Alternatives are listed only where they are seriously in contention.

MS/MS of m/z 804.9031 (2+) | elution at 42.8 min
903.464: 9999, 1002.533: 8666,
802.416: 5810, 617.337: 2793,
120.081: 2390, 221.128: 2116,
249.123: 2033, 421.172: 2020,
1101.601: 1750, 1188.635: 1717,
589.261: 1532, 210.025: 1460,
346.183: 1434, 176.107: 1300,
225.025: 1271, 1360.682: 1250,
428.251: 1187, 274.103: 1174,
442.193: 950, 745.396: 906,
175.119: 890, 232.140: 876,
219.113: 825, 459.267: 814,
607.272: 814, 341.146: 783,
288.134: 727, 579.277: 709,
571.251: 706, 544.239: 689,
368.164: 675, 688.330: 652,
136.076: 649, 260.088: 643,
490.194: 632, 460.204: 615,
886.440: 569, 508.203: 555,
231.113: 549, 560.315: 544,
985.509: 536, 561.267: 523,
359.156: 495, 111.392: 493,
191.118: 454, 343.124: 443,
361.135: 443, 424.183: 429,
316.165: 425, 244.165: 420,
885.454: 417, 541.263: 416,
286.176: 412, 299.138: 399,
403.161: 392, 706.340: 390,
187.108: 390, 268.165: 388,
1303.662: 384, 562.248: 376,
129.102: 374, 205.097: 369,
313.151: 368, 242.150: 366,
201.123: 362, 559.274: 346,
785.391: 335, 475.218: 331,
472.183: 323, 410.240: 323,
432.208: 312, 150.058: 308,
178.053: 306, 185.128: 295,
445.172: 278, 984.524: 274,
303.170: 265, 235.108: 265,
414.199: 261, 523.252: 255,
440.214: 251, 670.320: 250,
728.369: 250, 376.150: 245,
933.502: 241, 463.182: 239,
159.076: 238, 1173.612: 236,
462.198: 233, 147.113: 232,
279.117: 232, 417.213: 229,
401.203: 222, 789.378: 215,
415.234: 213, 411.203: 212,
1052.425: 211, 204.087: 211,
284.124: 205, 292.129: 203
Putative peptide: FTGDSVVTGQGTINGR
Match confidence: high, 99%
Runners-up: none close
Mods: none
Elemental formula: C67H109N21O25
Calculated mass: 1607.7903 Da
Cleavages seen: 14 of 15
From protein: Propionyl-CoA carboxylase beta chain, mitochondrial (PLOB_00014816, A0ABN8NF86)
Residues: 111-126
Protein's organism: Porites lobata
Neutral mass: 1607.792 Da
Marked peaks: 120.081 -> Imm-F; 159.076 -> int TG; 175.119 -> y1; 187.108 -> int SV; 201.123 -> int VT; 221.128 -> a2; 231.113 -> b2-18; 232.140 -> y2; 249.123 -> b2; 260.088 -> int GDS; 268.165 -> int SVV-18; 274.103 -> int TGD; 286.176 -> int SVV; 288.134 -> b3-18; 346.183 -> y3; 359.156 -> int GDSV; 361.135 -> int TGDS; 401.203 -> int DSVV; 403.161 -> b4-18; 421.172 -> b4; 459.267 -> y4; 490.194 -> b5-18; 508.203 -> b5; 560.315 -> y5; 579.277 -> a6; 589.261 -> b6-18; 607.272 -> b6; 617.337 -> y6; 688.330 -> b7-18; 706.340 -> b7; 728.369 -> y7-17; 745.396 -> y7; 785.391 -> y8-17; 789.378 -> b8-18; 802.416 -> y8; 885.454 -> y9-18; 886.440 -> y9-17; 903.464 -> y9; 984.524 -> y10-18; 985.509 -> y10-17; 1002.533 -> y10; 1101.601 -> y11; 1188.635 -> y12; 1303.662 -> y13; 1360.682 -> y14

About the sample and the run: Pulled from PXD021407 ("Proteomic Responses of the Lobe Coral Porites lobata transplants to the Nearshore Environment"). Biological source: Porites lobata. Recorded for this sample: material: coral fragment; extract: host S9 post-mitochondrial protein fraction, tryptic digest. The peptides result from digestion with trypsin. Instrument: Q Exactive, HCD.